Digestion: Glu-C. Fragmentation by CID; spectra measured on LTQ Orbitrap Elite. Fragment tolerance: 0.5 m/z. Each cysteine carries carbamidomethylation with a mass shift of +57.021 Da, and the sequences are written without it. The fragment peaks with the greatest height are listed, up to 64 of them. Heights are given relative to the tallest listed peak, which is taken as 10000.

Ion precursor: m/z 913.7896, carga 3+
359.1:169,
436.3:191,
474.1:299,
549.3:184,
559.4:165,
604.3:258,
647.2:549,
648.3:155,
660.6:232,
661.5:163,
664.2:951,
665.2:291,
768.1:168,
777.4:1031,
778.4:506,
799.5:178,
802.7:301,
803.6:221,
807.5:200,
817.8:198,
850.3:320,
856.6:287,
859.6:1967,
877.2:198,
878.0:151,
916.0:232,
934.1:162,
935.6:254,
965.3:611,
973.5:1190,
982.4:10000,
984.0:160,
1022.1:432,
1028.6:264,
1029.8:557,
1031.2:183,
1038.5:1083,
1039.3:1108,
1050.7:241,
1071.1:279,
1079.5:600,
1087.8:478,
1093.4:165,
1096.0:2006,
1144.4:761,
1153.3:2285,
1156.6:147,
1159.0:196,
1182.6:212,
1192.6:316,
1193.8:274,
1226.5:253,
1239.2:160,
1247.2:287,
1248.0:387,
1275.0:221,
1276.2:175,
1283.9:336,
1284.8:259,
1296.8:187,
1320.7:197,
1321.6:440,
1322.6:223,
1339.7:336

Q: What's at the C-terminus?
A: Glutamate (E)

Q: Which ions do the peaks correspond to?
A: 807.5 (y(7)), 935.6 (y(8) +K), 1339.7 (y(12)), 982.4 (y(18)++), 1038.5 (y(19)++ +I), 1096.0 (y(20)++ +N), 1283.9 (y(23)++ +DFN), 664.2 (b(5)), 777.4 (b(6) +I), 1247.2 (b(22)++), 604.3 (y(5)-H2O), 1321.6 (y(12)-H2O), 647.2 (b(5)-NH3), 973.5 (y(18)-H2O++ or y(18)-NH3++), 648.3 (b(5)-NH3 M+1), 665.2 (b(5) M+1), 778.4 (b(6) M+1), 1322.6 (y(12)-H2O M+1)

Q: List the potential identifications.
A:
- (ac)-MDFNNIPLATIKSSDDKGKDFIVE, probability 0.99

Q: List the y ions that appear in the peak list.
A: y7, y8, y12, y18, y19, y20 and y23.